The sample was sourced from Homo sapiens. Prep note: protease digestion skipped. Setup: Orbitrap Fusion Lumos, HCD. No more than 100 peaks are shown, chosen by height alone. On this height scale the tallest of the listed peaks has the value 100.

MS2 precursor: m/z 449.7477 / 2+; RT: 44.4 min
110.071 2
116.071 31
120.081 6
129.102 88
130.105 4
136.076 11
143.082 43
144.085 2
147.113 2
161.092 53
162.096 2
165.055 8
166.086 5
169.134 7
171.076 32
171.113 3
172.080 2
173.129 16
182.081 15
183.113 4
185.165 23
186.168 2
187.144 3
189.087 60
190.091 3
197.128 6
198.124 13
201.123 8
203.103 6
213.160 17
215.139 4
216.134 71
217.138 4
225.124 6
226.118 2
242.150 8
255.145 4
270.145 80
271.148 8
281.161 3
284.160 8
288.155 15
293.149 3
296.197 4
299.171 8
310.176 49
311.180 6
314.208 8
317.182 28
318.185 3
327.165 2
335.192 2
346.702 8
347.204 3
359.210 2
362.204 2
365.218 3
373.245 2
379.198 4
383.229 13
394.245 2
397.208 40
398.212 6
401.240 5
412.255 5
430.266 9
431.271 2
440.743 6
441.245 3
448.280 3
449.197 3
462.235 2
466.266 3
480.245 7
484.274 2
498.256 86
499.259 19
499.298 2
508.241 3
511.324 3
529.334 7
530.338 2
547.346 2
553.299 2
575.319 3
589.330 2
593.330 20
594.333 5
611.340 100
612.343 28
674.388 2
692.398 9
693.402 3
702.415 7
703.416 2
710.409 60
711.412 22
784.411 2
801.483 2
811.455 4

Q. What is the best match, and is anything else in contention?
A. STVLTSKY
Estimated probability: 99%

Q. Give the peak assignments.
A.
ion	m/z
y5	611.340
y4	498.256
b3-18	270.145
internal SK	216.134
b2	189.087
y6	710.409
a2	161.092
y2	310.176
y3	397.208
b2-18	171.076
y5 iso1	612.343
internal TSK	317.182
internal VL-28	185.165
y6 iso1	711.412
y5-18	593.330
y4 iso1	499.259
internal VL	213.160
internal TV-28	173.129
b3	288.155
y1	182.081
b4-18	383.229
internal SK-18	198.124
imm Y	136.076
y6-18	692.398
internal LTSK	430.266
internal TVL	314.208
y6-18^2	346.702
b3-18 iso1	271.148
internal TSK-18	299.171
internal TV	201.123
y4-18	480.245
internal LT-18	197.128
y3 iso1	398.212
precursor-18^2	440.743
y2 iso1	311.180
b4	401.240
y5-18 iso1	594.333
internal LT	215.139
y3-18	379.198
internal SK iso1	217.138
internal TV-18	183.113
internal TVL-18	296.197
y7	811.455
y2-17	293.149
y6-18 iso1	693.402
b2 iso1	190.091
y6-18^2 iso1	347.204
internal TSK iso1	318.185
precursor-18^2 iso1	441.245
internal LT-28	187.144
b2-18 iso1	172.080
a4	373.245
a2 iso1	162.096
b5-18	484.274
b7^2	359.210
internal VL-28 iso1	186.168
internal LTSK iso1	431.271

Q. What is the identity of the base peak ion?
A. The signal at m/z 611.340 corresponds to y5, namely the last 5 residues (LTSKY), charge 1+.

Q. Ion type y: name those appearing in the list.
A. y1, y2, y3, y4, y5, y6 and y7.